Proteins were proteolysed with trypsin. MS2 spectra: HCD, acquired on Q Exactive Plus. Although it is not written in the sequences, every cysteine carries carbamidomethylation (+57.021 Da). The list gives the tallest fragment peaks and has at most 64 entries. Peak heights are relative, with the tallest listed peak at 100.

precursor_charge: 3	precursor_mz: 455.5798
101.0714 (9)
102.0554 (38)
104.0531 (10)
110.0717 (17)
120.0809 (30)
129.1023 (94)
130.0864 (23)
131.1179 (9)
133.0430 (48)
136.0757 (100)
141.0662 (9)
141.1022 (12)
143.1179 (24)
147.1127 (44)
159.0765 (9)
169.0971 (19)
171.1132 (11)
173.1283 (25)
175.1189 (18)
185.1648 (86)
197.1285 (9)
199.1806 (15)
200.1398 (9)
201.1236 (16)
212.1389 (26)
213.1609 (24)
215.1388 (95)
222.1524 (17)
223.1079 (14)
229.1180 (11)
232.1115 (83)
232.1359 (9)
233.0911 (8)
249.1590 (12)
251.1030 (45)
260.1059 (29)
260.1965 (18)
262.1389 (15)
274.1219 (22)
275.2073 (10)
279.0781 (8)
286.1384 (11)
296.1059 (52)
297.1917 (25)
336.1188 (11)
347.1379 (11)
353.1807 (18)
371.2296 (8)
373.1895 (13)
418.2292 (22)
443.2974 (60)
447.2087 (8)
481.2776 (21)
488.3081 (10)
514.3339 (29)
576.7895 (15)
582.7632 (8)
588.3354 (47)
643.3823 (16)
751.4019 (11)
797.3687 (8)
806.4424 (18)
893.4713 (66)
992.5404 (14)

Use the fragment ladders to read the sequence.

Converting the precursor at m/z 455.5798 (3+) to neutral mass gives 1363.718 Da.

y ladder, starting at 19.018 for water plus a proton, read from the C-terminus:
y1 147.1127: +128.0949 = K
y2 275.2073: +128.0946 = K
y4 443.2974: +168.0901 = a gap, perhaps A + P
y5 514.3339: +71.0365 = A
y6 643.3823: +129.0484 = E
y7 806.4424: +163.0601 = Y
y8 893.4713: +87.0289 = S
y9 992.5404: +99.0691 = V
Step from the last y ion to MH+: 372.18 = an unassigned stretch

b ladder, starting at 1.007 for a proton, read from the N-terminus:
b2 213.1609: +212.1536 = a gap, perhaps L/I + V
b3 373.1895: +160.0286 = C(+57.02)

These steps get as far as <212.1536>CVSYEA<168.0901>KK, leaving the gaps open.

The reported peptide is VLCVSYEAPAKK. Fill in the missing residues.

VL accounts for the 212.1536 gap (calc. 212.152).
PA accounts for the 168.0901 gap (calc. 168.090).
Calculated mass 1363.717 Da; observed 1363.718 Da.

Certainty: confident
Assignments:
136.0757 imm(Y)
129.1023 y1-H2O
185.1648 a2
893.4713 y8
443.2974 y4
133.0430 imm(C(cam))
147.1127 y1
102.0554 imm(E)
514.3339 y5
297.1917 internal PAK
213.1609 b2
130.0864 y1-NH3
806.4424 y7
222.1524 y4++
643.3823 y6
576.7895 y10++
992.5404 y9
373.1895 b3
249.1590 y5-NH3++
347.1379 internal CVS
275.2073 y2